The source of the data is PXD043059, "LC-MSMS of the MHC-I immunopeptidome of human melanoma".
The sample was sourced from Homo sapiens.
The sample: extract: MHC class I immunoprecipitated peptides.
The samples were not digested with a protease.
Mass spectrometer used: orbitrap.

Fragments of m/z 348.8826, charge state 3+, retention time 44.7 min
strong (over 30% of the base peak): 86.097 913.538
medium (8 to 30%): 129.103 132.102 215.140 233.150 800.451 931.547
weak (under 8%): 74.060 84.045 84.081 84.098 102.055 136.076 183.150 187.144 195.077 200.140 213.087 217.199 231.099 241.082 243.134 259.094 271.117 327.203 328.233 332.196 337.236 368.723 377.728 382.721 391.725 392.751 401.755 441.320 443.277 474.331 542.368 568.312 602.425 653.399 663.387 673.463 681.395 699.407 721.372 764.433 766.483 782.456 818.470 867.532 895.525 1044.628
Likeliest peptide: LEEAKKITI
Estimated confidence: 99%
Also possible: -
Formula: C47H85N11O15
Theoretical neutral mass: 1043.6227 Da
Precursor error: +3.2 ppm
Share of listed intensity explained: 76%
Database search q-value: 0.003
Source protein: Asparagine--tRNA ligase, cytoplasmic (NARS1, O43776)
Species: Homo sapiens
Order not shown by the fragments: none
Fragment ions: immonium T (74.060), immonium E-H2O (84.045), immonium K-NH3 (84.081), immonium L/I (86.097), immonium E (102.055), y1+ (132.102), internal-AK (200.140), a2+ (215.140), internal-EE-CO (231.099), y2+ (233.150), internal-EE-H2O (241.082), b2+ (243.134), internal-EE (259.094), y6-H2O++ (328.233), y6++ (337.236), y7-H2O++ (392.751), y7++ (401.755), internal-AKKI (441.320), y4+ (474.331), y5+ (602.425), y6+ (673.463), b6-H2O+ (681.395), b6+ (699.407), b8-H2O+ (895.525), b8+ (913.538), y8+ (931.547), parent+ (1044.628)